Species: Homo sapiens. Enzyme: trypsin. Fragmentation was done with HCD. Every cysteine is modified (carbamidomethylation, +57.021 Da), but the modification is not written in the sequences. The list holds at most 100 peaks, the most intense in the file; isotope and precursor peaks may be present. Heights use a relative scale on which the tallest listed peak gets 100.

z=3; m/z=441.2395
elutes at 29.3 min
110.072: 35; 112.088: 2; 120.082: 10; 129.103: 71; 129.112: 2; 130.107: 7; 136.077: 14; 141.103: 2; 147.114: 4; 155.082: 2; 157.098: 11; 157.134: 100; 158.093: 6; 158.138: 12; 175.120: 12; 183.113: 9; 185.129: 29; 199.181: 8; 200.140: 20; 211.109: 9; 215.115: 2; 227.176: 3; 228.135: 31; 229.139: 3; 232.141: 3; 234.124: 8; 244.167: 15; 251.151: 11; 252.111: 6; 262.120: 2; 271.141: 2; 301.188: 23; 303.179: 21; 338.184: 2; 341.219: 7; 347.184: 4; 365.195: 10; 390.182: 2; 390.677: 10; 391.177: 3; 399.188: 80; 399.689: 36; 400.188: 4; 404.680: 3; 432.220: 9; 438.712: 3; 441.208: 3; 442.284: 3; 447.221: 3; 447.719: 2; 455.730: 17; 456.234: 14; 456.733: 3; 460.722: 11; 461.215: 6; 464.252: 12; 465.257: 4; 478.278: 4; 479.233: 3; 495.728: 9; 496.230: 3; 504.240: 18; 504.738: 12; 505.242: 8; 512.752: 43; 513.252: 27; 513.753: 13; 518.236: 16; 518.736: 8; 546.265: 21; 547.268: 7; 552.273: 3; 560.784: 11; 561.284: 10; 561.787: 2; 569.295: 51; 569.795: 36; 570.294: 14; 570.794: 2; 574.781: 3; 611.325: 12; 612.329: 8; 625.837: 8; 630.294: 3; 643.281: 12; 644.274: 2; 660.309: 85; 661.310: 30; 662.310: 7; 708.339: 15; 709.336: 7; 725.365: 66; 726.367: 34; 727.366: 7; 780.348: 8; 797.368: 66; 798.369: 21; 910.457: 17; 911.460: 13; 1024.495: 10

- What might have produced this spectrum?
  ALVQLHNNEAGR
How sure: high, 99%
Not ruled out: none

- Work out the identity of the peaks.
  y1 (175.120) | y2 (232.141) | y3 (303.179) | y4 (432.220) | y5 (546.265) | y6 (660.309) | y7 (797.368) | y7^2+ (399.188) | y8 (910.457) | y8^2+ (455.730) | y10^2+ (569.295) | y11^2+ (625.837) | b2 (185.129) | y1-NH3 (158.093) | y2-NH3 (215.115) | y6-NH3 (643.281) | y7-NH3 (780.348) | y7-H2O^2+ (390.182) | y7-NH3^2+ (390.677) | y8-NH3^2+ (447.221) | y10-NH3^2+ (560.784) | a2 (157.134) | internal VQ-CO (200.140) | internal VQ (228.135) | internal LH (251.151) | internal HN (252.111) | internal LVQ (341.219) | internal LHN (365.195) | internal VQLH (478.278) | Imm-H (110.072) | Imm-R-NH3 (112.088) | Imm-R (129.112) | a2 isotope (158.138) | internal VQ isotope (229.139) | y7-NH3^2+ isotope (391.177) | y7^2+ isotope (399.689) | y7^2+ 2nd isotope (400.188) | y8-NH3^2+ isotope (447.719) | y8^2+ isotope (456.234) | y8^2+ 2nd isotope (456.733) | y5 isotope (547.268) | y10-NH3^2+ isotope (561.284) | y10-NH3^2+ 2nd isotope (561.787) | y10^2+ isotope (569.795) | y10^2+ 2nd isotope (570.294) | y10^2+ 3rd isotope (570.794) | y6 isotope (661.310) | y6 2nd isotope (662.310) | y7 isotope (798.369) | y8 isotope (911.460)